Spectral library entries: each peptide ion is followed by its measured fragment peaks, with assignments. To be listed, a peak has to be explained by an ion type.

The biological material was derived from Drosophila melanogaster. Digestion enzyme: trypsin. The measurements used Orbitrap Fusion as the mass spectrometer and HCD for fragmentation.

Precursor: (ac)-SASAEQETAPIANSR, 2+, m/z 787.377
Mz: 141.066 | relInt: 84 | id: int AS-18
Mz: 158.092 | relInt: 44 | id: y1-17
Mz: 159.076 | relInt: 78 | id: int AS
Mz: 173.092 | relInt: 39 | id: a2
Mz: 175.119 | relInt: 183 | id: y1
Mz: 183.076 | relInt: 270 | id: b2-18
Mz: 183.149 | relInt: 116 | id: int PI-28
Mz: 201.087 | relInt: 163 | id: b2
Mz: 211.144 | relInt: 73 | id: int PI
Mz: 240.097 | relInt: 167 | id: int EQ-18
Mz: 245.124 | relInt: 64 | id: y2-17
Mz: 258.108 | relInt: 137 | id: int EQ
Mz: 260.123 | relInt: 72 | id: a3
Mz: 262.150 | relInt: 107 | id: y2
Mz: 270.108 | relInt: 933 | id: b3-18
Mz: 282.181 | relInt: 82 | id: int API
Mz: 288.118 | relInt: 252 | id: b3
Mz: 329.144 | relInt: 33 | id: int AEQ
Mz: 341.145 | relInt: 582 | id: b4-18
Mz: 359.155 | relInt: 194 | id: b4
Mz: 359.167 | relInt: 86 | id: y3-17
Mz: 376.193 | relInt: 111 | id: y3
Mz: 396.223 | relInt: 63 | id: int PIAN
Mz: 430.204 | relInt: 60 | id: y4-17
Mz: 447.230 | relInt: 203 | id: y4
Mz: 470.187 | relInt: 59 | id: b5-18
Mz: 488.198 | relInt: 85 | id: b5
Mz: 560.314 | relInt: 49 | id: y5
Mz: 639.357 | relInt: 36 | id: y6-18
Mz: 640.339 | relInt: 148 | id: y6-17
Mz: 657.367 | relInt: 1000 | id: y6
Mz: 711.376 | relInt: 37 | id: y7-17
Mz: 728.404 | relInt: 362 | id: y7
Mz: 745.298 | relInt: 33 | id: b7
Mz: 811.441 | relInt: 31 | id: y8-18
Mz: 829.451 | relInt: 556 | id: y8
Mz: 940.483 | relInt: 67 | id: y9-18
Mz: 958.494 | relInt: 358 | id: y9
Mz: 1068.541 | relInt: 58 | id: y10-18
Mz: 1069.526 | relInt: 118 | id: y10-17
Mz: 1086.551 | relInt: 252 | id: y10
Mz: 1197.583 | relInt: 51 | id: y11-18
Mz: 1215.594 | relInt: 140 | id: y11
Mz: 1286.630 | relInt: 47 | id: y12
Assignment confidence: confident, 99%

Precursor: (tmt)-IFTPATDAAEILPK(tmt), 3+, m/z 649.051
Mz: 159.076 | relInt: 38 | id: int DA-28
Mz: 187.071 | relInt: 30 | id: int DA
Mz: 201.086 | relInt: 79 | id: int AE
Mz: 217.081 | relInt: 27 | id: int TD
Mz: 230.169 | relInt: 146 | id: cleaved tag
Mz: 237.167 | relInt: 77 | id: y2^2
Mz: 258.107 | relInt: 22 | id: int DAA
Mz: 288.118 | relInt: 22 | id: int ATD
Mz: 314.170 | relInt: 23 | id: int AEI
Mz: 315.258 | relInt: 31 | id: a1
Mz: 343.253 | relInt: 67 | id: b1
Mz: 359.155 | relInt: 20 | id: int ATDA
Mz: 376.274 | relInt: 216 | id: y1
Mz: 385.170 | relInt: 50 | id: int PATD
Mz: 387.149 | relInt: 19 | id: int DAAE
Mz: 456.207 | relInt: 19 | id: int PATDA
Mz: 473.327 | relInt: 1000 | id: y2
Mz: 490.321 | relInt: 100 | id: b2
Mz: 527.244 | relInt: 21 | id: int PATDAA
Mz: 563.375 | relInt: 25 | id: a3
Mz: 568.399 | relInt: 19 | id: y3-18
Mz: 573.358 | relInt: 55 | id: b3-18
Mz: 586.411 | relInt: 179 | id: y3
Mz: 591.368 | relInt: 407 | id: b3
Mz: 699.494 | relInt: 70 | id: y4
Mz: 731.462 | relInt: 33 | id: a5
Mz: 759.458 | relInt: 247 | id: b5
Mz: 828.537 | relInt: 33 | id: y5
Mz: 842.495 | relInt: 51 | id: b6-18
Mz: 860.505 | relInt: 117 | id: b6
Mz: 899.572 | relInt: 21 | id: y6
Mz: 975.531 | relInt: 109 | id: b7
Mz: 1046.568 | relInt: 78 | id: b8
Mz: 1117.605 | relInt: 39 | id: b9
Mz: 1246.647 | relInt: 97 | id: b10
Assignment confidence: confident, 99%

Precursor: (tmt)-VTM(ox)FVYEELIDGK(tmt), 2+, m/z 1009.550
Mz: 120.081 | relInt: 29 | id: imm(F)
Mz: 136.075 | relInt: 31 | id: imm(Y)
Mz: 230.170 | relInt: 1000 | id: cleaved tag
Mz: 301.243 | relInt: 206 | id: a1
Mz: 329.238 | relInt: 231 | id: b1
Mz: 376.275 | relInt: 321 | id: y1
Mz: 402.290 | relInt: 35 | id: a2
Mz: 430.285 | relInt: 151 | id: b2
Mz: 433.296 | relInt: 585 | id: y2
Mz: 513.324 | relInt: 101 | id: b3-64
Mz: 548.322 | relInt: 161 | id: y3
Mz: 660.390 | relInt: 168 | id: b4-64
Mz: 661.406 | relInt: 62 | id: y4
Mz: 724.389 | relInt: 80 | id: b4
Mz: 759.459 | relInt: 187 | id: b5-64
Mz: 774.491 | relInt: 85 | id: y5
Mz: 903.535 | relInt: 89 | id: y6
Mz: 922.522 | relInt: 63 | id: b6-64
Mz: 977.550 | relInt: 375 | id: parent-64^2
Mz: 1032.575 | relInt: 30 | id: y7
Mz: 1051.564 | relInt: 87 | id: b7-64
Mz: 1180.605 | relInt: 81 | id: b8-64
Mz: 1195.636 | relInt: 92 | id: y8
Mz: 1293.690 | relInt: 30 | id: b9-64
Mz: 1294.700 | relInt: 79 | id: y9
Mz: 1521.797 | relInt: 23 | id: b11-64
Mz: 1522.803 | relInt: 28 | id: b11-64+i
Mz: 1625.864 | relInt: 27 | id: y12-64
Assignment confidence: confident, 99%